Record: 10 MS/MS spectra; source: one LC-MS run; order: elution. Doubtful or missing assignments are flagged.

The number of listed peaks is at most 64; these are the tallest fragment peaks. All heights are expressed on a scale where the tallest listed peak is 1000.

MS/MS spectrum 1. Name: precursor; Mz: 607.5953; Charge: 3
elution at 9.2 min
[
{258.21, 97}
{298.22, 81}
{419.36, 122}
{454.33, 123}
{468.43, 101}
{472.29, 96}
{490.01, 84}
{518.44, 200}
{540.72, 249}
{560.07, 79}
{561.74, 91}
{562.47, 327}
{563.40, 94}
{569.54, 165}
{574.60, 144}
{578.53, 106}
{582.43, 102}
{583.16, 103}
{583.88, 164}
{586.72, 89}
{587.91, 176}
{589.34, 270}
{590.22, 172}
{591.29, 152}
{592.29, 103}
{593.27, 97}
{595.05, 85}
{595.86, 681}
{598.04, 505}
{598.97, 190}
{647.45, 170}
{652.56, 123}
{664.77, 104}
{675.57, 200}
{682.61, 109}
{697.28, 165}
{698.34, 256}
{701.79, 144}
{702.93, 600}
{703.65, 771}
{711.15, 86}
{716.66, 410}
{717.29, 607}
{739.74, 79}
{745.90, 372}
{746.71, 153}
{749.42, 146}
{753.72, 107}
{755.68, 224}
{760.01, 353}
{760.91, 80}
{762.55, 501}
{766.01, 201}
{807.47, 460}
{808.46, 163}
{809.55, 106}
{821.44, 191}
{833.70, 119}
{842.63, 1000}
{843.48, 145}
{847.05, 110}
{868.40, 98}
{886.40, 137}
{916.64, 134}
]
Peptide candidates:
#1 HC(cam)C(pam)PESTKC(cam)EVSQGK - 90%
Precursor error: -0.6 ppm | Backbone bonds with an ion: 9 of 14 | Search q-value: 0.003
Ions assigned: b2 (298.22); y4 (419.36); y8++ or b11+++ (468.43); b3 (472.29); y5 (518.44); y10++ (562.47); b9++ (587.91); y6 (647.45); b10++ (652.56); y12++ (675.57); b5 (698.34); b11++ (701.79); y13++ (762.55); y7 (807.47); y7 M+1 (808.46); y14++ (842.63); b7 (886.40)

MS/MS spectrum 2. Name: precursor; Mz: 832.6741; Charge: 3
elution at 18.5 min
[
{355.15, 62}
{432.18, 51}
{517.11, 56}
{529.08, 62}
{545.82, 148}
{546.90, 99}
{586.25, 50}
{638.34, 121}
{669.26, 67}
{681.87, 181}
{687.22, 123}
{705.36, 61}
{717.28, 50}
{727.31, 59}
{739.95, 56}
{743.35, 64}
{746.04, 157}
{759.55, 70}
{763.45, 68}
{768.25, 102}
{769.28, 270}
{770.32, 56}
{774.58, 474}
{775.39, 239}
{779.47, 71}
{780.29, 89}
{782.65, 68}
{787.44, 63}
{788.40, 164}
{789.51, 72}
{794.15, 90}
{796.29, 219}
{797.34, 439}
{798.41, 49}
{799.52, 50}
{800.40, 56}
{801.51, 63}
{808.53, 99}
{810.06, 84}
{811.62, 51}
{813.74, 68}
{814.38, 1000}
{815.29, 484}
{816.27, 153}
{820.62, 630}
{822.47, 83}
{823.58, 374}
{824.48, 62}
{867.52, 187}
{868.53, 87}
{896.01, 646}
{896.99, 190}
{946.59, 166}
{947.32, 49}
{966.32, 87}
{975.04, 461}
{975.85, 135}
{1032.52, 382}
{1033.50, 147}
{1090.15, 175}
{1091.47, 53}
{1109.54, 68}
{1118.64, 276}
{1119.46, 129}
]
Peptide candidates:
#1 DGSGDDGTGGEGGASGQGPSSSGGEEKR picked at isotope +1 - 90%
Backbone bonds with an ion: 14 of 27 | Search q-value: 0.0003
Ions assigned: b6-H2O (529.08); y11++ (545.82); b7-H2O (586.25); y13++ (638.34); y14++ (681.87); b8-H2O (687.22); b8 (705.36); y15++ (717.28); y16++ (746.04); y17++ (774.58); b19++ (780.29); y27+++ (794.15); b20++ (823.58); y19++ or b21++ (867.52); y20++ (896.01); y21++ (946.59); y22++ (975.04); y23++ or b25++ (1032.52); y24++ (1090.15); y25++ (1118.64)

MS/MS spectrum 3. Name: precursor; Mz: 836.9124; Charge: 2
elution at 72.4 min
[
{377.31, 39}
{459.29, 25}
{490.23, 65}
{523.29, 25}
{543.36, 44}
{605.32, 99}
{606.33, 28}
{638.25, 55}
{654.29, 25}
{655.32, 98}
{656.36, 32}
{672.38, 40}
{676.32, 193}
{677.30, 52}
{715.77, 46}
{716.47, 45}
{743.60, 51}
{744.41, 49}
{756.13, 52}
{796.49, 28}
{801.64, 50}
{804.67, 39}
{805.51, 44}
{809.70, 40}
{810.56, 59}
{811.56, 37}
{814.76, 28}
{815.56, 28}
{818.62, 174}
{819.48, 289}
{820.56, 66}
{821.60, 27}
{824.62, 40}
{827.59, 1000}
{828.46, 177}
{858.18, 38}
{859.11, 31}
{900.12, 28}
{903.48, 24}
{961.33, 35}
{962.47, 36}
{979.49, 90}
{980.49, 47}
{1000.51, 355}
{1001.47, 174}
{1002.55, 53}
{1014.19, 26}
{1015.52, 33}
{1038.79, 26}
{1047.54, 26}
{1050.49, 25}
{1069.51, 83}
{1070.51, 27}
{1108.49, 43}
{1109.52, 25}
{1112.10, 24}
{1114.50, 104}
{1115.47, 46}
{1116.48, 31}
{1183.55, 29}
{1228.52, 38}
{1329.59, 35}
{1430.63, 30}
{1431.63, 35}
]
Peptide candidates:
#1 Q(deam)LTTNNPNIADLSDR - 85%
Precursor error: +2.3 ppm | Backbone bonds with an ion: 10 of 14
Ions assigned: y3 (377.31); y4 (490.23); y5 (605.32); y5 M+1 (606.33); b6-H2O (655.32); y6 (676.32); y6 M+1 (677.30); parent-H2O++ (827.59); y8 (903.48); b9-H2O (979.49); y9 (1000.51); y9 M+1 (1001.47); b10-H2O (1050.49); y10 (1114.50); y10 M+1 (1115.47); b11 (1183.55); y11 (1228.52); y12 (1329.59); y13 (1430.63)

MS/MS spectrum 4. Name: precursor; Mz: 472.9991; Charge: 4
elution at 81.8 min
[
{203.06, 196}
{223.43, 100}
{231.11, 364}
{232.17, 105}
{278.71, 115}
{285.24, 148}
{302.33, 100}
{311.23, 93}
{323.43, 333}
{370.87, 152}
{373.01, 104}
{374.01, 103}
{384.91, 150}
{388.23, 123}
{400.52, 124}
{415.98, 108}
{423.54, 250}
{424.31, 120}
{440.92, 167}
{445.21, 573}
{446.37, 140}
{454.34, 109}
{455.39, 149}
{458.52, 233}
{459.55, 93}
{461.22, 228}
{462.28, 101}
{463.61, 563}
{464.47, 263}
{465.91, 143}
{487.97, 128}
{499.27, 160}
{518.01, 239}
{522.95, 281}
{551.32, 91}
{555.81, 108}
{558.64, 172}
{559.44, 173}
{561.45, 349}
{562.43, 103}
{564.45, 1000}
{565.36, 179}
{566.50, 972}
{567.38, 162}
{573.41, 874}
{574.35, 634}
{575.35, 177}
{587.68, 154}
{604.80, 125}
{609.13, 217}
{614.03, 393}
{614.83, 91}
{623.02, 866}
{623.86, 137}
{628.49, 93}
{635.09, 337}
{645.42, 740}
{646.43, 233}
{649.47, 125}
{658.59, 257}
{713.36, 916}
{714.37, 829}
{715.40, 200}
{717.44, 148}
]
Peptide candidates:
#1 HKEPEFFE(me)SVAEGLKK - 80%
Ions assigned: y6++ (323.43); b6++ (384.91); y3 (388.23); y4 (445.21); y4 M+1 (446.37); y9++ (487.97); y10++ (561.45); b9++ (573.41); b10++ (623.02); y11++ (635.09); y6 (645.42); y6 M+1 (646.43); b11++ (658.59)

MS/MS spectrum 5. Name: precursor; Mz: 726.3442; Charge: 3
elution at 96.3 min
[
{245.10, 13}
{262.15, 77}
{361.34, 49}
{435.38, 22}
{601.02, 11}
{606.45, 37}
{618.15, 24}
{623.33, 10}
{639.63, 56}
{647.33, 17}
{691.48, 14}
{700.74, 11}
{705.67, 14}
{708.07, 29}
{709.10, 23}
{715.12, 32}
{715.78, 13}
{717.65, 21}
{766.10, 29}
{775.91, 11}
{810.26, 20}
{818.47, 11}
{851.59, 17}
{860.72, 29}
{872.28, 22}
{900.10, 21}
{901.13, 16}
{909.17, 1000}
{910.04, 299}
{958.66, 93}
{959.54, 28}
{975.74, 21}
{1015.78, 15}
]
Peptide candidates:
#1 N(deam)LYRC(cam)SDQPRHMSVAVDK - 70%
#2 NLYRC(cam)SDQ(deam)PRHMSVAVDK - 10%
#3 FNVPTGFGIHQSMNPDPYR - 5%
Ions assigned for the leading candidate: y2 (262.15); y6 (618.15); b5 (708.07); b15++ (909.17); b16++ (958.66)

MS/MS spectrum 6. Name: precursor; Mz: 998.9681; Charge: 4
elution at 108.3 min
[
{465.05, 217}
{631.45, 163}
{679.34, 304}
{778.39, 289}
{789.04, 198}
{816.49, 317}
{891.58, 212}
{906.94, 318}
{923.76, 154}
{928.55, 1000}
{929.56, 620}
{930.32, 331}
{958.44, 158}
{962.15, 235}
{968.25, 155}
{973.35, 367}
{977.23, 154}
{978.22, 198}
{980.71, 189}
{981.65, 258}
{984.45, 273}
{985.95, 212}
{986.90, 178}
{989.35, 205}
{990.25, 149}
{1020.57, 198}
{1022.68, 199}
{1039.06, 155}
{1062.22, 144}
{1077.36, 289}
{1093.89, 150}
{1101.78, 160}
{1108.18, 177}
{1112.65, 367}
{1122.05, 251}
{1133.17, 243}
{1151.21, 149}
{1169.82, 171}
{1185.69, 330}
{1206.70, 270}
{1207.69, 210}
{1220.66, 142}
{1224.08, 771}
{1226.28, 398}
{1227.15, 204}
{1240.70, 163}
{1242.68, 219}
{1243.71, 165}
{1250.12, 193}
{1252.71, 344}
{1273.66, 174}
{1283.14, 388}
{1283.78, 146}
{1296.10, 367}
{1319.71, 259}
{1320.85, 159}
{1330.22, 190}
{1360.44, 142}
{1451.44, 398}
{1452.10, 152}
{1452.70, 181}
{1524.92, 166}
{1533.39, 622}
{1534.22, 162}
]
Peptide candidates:
#1 LGGIIQPNDGNC(cam)HLSPDGMYTESSNQDYPSISQVAVK picked at isotope +1 - 45%
#2 LGGIIQPNDGN(deam)C(cam)HLSPDGMYTESSNQDYPSISQVAVK - 10%
#3 LGGIIQPN(deam)DGNC(cam)HLSPDGMYTESSNQDYPSISQVAVK - 10%
#4 LGGIIQPNDGNC(cam)HLSPDGMYTESSN(deam)QDYPSISQVAVK - 5%
Ions assigned for the leading candidate: y9++ (465.05); y6 (631.45); b7 (679.34); b15++ (789.04); b18++ (923.76); y9 (928.55); y9 M+1 (929.56); b19++ (989.35); y21-H2O++ (1151.21); b22++ (1185.69); y11 (1206.70); y11 M+1 (1207.69); b27++ (1451.44)

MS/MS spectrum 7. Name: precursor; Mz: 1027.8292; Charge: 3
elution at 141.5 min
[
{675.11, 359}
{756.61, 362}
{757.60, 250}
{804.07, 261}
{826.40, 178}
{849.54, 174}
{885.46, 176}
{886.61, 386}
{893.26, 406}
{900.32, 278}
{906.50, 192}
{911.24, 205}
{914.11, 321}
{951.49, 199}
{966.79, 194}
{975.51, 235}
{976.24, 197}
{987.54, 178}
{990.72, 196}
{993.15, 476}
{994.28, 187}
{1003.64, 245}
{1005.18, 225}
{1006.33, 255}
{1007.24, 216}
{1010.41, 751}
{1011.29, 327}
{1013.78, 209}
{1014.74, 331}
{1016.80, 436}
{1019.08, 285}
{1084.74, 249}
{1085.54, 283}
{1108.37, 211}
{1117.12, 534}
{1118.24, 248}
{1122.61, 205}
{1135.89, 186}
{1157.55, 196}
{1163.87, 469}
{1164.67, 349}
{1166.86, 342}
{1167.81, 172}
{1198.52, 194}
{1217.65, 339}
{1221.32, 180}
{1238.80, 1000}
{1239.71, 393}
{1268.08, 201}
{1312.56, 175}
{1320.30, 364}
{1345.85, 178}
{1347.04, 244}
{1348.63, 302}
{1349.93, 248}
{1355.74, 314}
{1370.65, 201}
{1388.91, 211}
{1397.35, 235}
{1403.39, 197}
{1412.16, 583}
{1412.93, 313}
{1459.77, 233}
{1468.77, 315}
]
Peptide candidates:
#1 SFMGPVMVGSSQGGMSIEDVAQENPTAILK picked at isotope +1 - 20%
#2 SFMGPVMVGSSQGGMSIEDVAQEN(deam)PTAILK - 15%
#3 SFMGPVMVGSSQGGMSIEDVAQ(deam)ENPTAILK - 15%
#4 SFMGPVMVGSSQ(deam)GGMSIEDVAQENPTAILK - 5%
Ions assigned for the leading candidate: y7 (756.61); b8 (849.54); y8 (885.46); b9 (906.50); b10-H2O (975.51); y10 (1084.74); b27-H2O++ (1345.85)

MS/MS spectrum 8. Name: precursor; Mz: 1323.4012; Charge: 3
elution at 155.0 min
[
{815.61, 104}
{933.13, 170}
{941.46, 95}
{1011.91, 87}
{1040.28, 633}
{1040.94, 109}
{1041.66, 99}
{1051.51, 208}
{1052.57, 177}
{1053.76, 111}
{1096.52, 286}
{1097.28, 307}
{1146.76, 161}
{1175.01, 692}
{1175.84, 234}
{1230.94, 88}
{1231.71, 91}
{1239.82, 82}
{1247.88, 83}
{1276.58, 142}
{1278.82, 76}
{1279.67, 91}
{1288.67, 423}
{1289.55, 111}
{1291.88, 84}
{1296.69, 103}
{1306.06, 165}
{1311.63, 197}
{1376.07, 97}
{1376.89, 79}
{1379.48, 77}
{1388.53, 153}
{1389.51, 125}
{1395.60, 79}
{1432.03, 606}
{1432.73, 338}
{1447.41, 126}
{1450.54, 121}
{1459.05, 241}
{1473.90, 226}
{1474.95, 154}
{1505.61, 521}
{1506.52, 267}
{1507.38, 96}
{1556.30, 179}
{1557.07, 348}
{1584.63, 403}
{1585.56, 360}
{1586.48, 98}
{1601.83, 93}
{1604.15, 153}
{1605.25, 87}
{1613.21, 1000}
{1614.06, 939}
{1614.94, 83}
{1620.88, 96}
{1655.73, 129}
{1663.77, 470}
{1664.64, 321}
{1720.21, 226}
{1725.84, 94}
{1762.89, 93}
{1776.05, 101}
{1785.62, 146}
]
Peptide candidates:
#1 LTNAELTGGTFSLSNIGVIGGTYARPVILPPEVAIGALGK picked at isotope +1 - 25%
#2 LTNAELTGGTFSLSN(deam)IGVIGGTYARPVILPPEVAIGALGK - 5%
Ions assigned for the leading candidate: b10-NH3 (941.46); y20++ (1011.91); y21++ (1040.28); y11 (1051.51); y22++ (1096.52); y24++ (1175.01); b25++ (1247.88); y26++ (1288.67); y28-H2O++ (1379.48); y28++ (1388.53); y29++ (1432.03); b29++ (1459.05); y15 (1473.90); y15 M+1 (1474.95); y30++ (1505.61); y31++ or b31++ (1556.30); y32++ (1584.63); b16-H2O (1601.83); y33++ (1613.21); y34++ (1663.77); y35++ (1720.21)

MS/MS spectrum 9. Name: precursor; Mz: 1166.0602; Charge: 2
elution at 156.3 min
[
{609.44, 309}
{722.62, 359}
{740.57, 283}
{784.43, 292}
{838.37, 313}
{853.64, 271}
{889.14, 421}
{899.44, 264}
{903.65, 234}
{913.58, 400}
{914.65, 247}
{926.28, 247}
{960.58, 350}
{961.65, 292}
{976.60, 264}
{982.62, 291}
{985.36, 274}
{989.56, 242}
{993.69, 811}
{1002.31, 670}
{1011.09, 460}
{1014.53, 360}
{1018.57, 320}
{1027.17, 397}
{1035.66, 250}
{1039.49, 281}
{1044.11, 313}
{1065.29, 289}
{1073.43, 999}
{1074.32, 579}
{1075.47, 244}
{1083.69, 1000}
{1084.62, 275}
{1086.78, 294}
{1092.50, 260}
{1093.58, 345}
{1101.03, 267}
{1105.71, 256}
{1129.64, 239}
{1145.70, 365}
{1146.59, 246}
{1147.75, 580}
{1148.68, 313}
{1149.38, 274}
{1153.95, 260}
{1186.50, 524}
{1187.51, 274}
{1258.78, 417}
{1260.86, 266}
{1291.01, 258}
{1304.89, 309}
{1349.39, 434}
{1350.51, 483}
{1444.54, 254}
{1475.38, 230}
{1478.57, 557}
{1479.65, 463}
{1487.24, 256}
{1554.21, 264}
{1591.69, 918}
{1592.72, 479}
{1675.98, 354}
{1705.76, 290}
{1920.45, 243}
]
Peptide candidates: no confident match

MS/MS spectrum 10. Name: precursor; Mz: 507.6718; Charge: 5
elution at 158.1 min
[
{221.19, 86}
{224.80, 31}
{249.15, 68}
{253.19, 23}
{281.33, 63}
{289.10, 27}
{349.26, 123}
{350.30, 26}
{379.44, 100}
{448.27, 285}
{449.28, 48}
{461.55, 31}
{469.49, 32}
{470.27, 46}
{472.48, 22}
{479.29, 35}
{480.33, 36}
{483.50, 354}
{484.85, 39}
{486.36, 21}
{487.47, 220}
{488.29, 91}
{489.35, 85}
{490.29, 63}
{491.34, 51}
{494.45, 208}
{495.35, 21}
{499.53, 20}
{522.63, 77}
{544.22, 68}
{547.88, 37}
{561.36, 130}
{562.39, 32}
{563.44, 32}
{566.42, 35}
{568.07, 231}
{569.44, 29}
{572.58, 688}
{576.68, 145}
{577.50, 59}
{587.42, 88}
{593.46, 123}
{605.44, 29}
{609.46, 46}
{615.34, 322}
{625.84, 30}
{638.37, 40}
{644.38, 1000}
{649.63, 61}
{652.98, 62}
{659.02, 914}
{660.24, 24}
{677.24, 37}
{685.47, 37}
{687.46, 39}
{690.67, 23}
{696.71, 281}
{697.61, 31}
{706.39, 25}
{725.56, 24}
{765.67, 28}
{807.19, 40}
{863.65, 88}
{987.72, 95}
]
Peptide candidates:
#1 TFLGSVSDYILHHAHVPVLVC(pam)R - 75%
Ions assigned: a2 (221.19); b2 (249.15); y2 (349.26); y2 M+1 (350.30); y6++ (379.44); y3 (448.27); y3 M+1 (449.28); y4 (561.36); y4 M+1 (562.39); y14+++ (576.68); b6-H2O (587.42); b16+++ (593.46); b6 (605.44); y15+++ (615.34); y16+++ (644.38); b18+++ (659.02); b19+++ (696.71); b18++ (987.72)

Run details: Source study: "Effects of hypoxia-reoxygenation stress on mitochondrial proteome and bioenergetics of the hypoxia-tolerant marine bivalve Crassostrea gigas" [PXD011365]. Sample origin: Magallana gigas. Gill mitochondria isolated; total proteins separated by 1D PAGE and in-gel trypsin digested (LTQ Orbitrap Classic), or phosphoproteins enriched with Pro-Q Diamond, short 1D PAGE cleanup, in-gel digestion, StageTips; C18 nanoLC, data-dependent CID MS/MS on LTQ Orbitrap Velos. Experimental condition: material: gill mitochondria; extract: phosphoprotein-enriched mitochondrial proteins. For digestion, trypsin was used. The fragments were produced by CID. Fragment tolerance: 0.5 m/z.